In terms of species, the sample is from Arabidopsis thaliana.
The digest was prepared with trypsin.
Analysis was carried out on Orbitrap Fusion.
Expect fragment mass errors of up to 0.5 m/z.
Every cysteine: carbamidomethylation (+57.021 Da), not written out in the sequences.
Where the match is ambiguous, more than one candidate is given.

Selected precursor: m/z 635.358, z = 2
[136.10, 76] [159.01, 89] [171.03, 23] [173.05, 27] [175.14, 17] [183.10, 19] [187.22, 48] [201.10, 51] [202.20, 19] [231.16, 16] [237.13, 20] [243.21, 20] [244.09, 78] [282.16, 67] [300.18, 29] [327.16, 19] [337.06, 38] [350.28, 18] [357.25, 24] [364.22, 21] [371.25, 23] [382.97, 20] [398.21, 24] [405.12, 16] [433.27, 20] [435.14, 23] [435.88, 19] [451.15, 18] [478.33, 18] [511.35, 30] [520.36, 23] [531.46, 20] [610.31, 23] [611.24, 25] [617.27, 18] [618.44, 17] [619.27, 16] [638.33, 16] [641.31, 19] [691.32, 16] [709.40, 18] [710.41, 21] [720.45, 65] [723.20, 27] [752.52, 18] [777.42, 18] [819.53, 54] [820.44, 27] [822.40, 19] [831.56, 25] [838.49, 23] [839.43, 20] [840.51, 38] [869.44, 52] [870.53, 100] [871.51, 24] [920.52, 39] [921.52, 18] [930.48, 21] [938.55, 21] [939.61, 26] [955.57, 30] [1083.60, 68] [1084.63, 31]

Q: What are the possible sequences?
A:
* SVYTVSLYLPK | confident, 99%

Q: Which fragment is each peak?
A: 136.10: Imm-Y; 159.01: a2; 187.22: b2; 244.09: y2; 350.28: b3; 357.25: y3; 433.27: b4-H2O; 451.15: b4; 520.36: y4; 720.45: y6; 819.53: y7; 820.44: y7 isotope; 920.52: y8; 921.52: y8 isotope; 1083.60: y9; 1084.63: y9 isotope

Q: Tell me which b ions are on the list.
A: b2, b3 and b4.